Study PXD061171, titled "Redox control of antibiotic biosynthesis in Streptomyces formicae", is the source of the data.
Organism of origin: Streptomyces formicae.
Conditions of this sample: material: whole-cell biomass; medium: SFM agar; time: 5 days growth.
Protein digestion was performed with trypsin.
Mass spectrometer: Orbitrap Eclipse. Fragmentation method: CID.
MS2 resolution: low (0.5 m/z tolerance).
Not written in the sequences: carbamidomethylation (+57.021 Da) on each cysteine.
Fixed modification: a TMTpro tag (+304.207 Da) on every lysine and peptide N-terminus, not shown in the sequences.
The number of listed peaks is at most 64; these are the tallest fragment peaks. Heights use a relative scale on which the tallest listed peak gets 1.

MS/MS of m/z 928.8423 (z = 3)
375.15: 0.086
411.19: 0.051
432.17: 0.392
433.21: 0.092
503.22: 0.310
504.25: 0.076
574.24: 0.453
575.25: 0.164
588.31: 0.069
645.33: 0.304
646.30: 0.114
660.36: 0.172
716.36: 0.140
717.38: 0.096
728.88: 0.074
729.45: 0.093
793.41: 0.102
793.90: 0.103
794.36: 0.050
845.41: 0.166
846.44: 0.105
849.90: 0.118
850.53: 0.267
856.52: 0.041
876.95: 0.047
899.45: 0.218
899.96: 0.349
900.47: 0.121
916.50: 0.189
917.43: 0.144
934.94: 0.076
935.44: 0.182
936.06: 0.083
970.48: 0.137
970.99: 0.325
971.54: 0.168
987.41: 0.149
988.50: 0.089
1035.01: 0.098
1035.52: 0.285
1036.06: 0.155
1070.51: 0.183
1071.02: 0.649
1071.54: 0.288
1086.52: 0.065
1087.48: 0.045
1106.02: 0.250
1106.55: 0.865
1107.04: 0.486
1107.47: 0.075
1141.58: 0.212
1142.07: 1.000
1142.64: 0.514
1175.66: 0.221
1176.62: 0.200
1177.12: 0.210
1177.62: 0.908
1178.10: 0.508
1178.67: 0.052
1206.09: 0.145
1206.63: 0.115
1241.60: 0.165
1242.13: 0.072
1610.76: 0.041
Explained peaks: y3 at 375.15 | y4 at 432.17 | y5 at 503.22 | y6 at 574.24 | y7 at 645.33 | y8 at 716.36 | y9 at 845.41 | y10 at 916.50 | y11 at 987.41 | y12 at 1086.52 | b3 at 660.36 | b5 at 856.52 | b8 at 1175.66 | b8++ at 588.31 | b11++ at 728.88 | b12++ at 793.90 | b13++ at 849.90 | b14++ at 899.96 | b15++ at 935.44 | b16++ at 970.99 | b17++ at 1035.52 | b18++ at 1071.02 | b19++ at 1106.55 | b20++ at 1142.07 | b21++ at 1177.62 | b22++ at 1206.09 | b23++ at 1241.60 | y4 isotope at 433.21 | y5 isotope at 504.25 | y6 isotope at 575.25 | y7 isotope at 646.30 | y9 isotope at 846.44 | y11 isotope at 988.50 | y12 isotope at 1087.48 | b8 isotope at 1176.62
Best match: ELLPVM(ox)ATPAIEIVAAEAAAAGAER (0.99)
Modified residues: oxidation on M6
Theoretical neutral mass: 2783.5064 Da
Intensity explained: 64%
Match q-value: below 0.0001
Observed mass: 2783.505 Da